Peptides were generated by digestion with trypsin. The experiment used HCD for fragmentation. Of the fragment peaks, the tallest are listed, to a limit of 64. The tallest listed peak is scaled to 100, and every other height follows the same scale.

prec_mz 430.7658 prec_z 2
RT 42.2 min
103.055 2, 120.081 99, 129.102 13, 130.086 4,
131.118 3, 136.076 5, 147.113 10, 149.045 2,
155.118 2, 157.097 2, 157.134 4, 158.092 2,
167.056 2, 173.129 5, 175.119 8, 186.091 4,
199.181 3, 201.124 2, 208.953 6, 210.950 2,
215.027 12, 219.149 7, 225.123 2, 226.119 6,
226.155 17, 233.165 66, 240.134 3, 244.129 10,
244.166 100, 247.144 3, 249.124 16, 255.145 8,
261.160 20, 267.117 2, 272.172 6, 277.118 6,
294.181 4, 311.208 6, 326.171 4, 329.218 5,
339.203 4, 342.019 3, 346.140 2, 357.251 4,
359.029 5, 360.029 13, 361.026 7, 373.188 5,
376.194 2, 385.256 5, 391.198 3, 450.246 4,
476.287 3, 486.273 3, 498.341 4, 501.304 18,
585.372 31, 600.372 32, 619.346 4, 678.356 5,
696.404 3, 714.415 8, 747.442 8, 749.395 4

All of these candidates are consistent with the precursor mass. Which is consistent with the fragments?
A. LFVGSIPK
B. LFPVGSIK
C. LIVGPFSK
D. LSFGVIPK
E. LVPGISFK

Answer: A
Matched b and y ions: 8 for A, 5 for B, 3 for C, 6 for D and 4 for E.

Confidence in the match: 0.99
Peak annotations: 244.166 y2 | 120.081 immonium F | 233.165 a2 | 600.372 y6 | 261.160 b2 | 501.304 y5 | 226.155 y2-H2O | 129.102 y1-H2O | 147.113 y1 | 244.129 int. VGS | 747.442 y7 | 714.415 b7 | 219.149 int. FV-CO | 226.119 int. VGS-H2O | 173.129 int. SI-CO | 357.251 y3 | 130.086 y1-NH3 | 696.404 b7-H2O | 391.198 int. FVGS | 247.144 int. FV | 486.273 b5-H2O | 157.097 int. VG | 201.124 int. SI